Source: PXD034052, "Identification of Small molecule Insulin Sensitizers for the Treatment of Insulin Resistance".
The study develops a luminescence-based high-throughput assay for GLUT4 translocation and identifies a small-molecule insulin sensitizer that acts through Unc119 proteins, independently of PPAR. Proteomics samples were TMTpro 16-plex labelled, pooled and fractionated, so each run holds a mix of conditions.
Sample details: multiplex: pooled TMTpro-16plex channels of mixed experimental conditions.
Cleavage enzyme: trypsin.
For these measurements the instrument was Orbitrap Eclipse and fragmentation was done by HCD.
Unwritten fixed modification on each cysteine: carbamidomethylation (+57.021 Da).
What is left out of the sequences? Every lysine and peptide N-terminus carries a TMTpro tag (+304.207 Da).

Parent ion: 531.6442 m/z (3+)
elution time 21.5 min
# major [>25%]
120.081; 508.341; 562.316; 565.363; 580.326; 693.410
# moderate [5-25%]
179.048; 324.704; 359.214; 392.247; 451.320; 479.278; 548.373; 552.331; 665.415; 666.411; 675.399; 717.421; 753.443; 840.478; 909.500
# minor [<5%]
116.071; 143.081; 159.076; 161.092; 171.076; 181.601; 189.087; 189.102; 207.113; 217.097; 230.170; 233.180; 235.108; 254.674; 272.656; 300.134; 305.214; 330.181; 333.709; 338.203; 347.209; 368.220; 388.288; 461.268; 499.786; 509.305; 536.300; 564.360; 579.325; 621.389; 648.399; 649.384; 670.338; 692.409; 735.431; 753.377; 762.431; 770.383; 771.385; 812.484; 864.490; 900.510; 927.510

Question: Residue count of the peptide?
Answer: Peptide length = 10 residues.

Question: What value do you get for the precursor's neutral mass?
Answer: That works out to 1591.911 Da: (m/z − 1.00728) × 3.

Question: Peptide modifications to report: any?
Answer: No, none.

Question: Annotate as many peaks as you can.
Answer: 451.32: y1, 508.34: y2, 254.67: y2++, 565.36: y3, 666.41: y4, 333.71: y4++, 753.44: y5, 900.51: y6, 392.25: b1, 479.28: b2, 580.33: b3, 693.41: b4, 840.48: b5, 927.51: b6, 648.40: y4-H2O, 649.38: y4-NH3, 324.70: y4-H2O++, 735.43: y5-H2O, 368.22: y5-H2O++, 461.27: b2-H2O, 562.32: b3-H2O, 675.40: b4-H2O, 909.50: b6-H2O, 552.33: a3, 665.42: a4, 812.48: a5, 159.08: int. TG, 161.09: int. ST-CO, 171.08: int. ST-H2O, 189.09: int. ST, 207.11: int. FS-CO, 217.10: int. FS-H2O, 235.11: int. FS, 120.08: immonium F, 305.21: cleaved tag

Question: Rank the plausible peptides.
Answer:
* SSTIFSTGGK [confident]

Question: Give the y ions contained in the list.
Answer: y1, y2, y3, y4, y5 and y6.

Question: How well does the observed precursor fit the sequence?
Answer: Calculated m/z: 531.6428; error: +2.6 ppm.

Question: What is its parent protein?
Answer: Serine/threonine-protein kinase PAK 2 (Pak2, Q8CIN4), residues 19 to 28.

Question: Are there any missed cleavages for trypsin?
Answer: Zero.